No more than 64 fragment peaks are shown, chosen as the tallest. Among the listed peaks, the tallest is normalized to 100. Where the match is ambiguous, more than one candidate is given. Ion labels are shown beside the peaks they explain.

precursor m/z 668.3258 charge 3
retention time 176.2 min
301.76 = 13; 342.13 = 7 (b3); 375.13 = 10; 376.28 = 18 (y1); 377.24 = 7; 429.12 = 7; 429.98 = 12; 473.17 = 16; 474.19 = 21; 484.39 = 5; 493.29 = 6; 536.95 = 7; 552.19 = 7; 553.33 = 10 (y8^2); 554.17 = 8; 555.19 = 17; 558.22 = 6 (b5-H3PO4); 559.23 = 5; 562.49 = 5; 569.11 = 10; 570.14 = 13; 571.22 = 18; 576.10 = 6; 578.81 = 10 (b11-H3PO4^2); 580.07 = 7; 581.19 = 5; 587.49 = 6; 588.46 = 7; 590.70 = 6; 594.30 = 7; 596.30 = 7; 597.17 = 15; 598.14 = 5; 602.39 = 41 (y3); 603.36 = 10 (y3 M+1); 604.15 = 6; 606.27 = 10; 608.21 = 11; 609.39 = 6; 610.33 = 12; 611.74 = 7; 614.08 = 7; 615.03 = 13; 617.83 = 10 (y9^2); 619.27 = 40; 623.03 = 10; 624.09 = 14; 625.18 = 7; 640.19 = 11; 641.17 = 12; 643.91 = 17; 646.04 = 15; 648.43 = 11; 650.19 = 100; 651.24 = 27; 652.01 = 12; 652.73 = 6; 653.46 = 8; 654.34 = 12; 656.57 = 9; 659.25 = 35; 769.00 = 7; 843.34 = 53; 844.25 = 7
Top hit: [Acetyl]-ADLS[Phospho]FIEDAVAFPEK[TMT6plex]
Probability correct: 90%
PTMs: acetylation on the N-terminus, phosphorylation on S4 and a TMT 6/10/11-plex tag on K15
Formula: C86[13C]4H137N17[15N]O31P
Monoisotopic mass: 2001.9539 Da
Mass error: +0.8 ppm
Share of listed intensity explained: 13%
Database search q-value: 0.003
Protein: Carbonic anhydrase-related protein (Ca8, P28651)
Location: 2-16
Species: Mus musculus

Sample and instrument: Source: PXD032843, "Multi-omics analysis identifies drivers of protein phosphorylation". The sample originates from Mus musculus. The sample: strain: Collaborative Cross strains (mixed in multiplex); material: liver; treatment: fasted 6 hours; extract: Fe-NTA phosphopeptide enrichment; multiplexed samples: male and female mice of 58 Collaborative Cross strains plus pooled reference. Protease used: trypsin. The spectra were recorded with CID fragmentation. Low-resolution MS/MS; allow 0.5 m/z on fragment masses.